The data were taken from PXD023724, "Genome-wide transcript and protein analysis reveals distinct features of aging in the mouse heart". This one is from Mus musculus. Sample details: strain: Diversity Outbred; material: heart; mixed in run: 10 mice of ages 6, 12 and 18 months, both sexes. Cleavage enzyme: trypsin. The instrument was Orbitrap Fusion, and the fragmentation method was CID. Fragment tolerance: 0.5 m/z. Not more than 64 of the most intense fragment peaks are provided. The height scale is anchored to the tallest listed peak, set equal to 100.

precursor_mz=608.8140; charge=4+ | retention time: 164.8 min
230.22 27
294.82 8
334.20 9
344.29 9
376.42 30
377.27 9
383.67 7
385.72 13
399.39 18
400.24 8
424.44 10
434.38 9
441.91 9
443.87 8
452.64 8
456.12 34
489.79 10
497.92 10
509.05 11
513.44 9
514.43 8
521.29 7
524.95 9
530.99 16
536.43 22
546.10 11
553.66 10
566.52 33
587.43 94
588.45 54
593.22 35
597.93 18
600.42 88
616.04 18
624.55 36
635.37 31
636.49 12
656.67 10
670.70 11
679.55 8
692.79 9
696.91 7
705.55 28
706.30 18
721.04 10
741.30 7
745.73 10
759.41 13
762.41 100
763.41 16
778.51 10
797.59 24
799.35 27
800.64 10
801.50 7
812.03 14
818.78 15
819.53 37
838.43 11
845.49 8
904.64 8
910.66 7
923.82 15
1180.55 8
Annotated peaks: y1 at 376.42, y2 at 536.43, y3 at 635.37, y6++ at 497.92, y9++ at 705.55, y11++ at 818.78, y13++ at 923.82, b3 at 587.43, b5 at 797.59, b5++ at 399.39, b6 at 910.66, b6++ at 456.12, b9++ at 670.70, b2 or y5++ at 424.44, y1 13C at 377.27, y3 13C at 636.49
Potential peptides:
* (+229.16)-HGYPLILYDVFPDVC(+57.02)K(+229.16) with a calcium ion in place of two protons (+37.947 Da) (unlocalised) - 0.90
Taxon: Mus musculus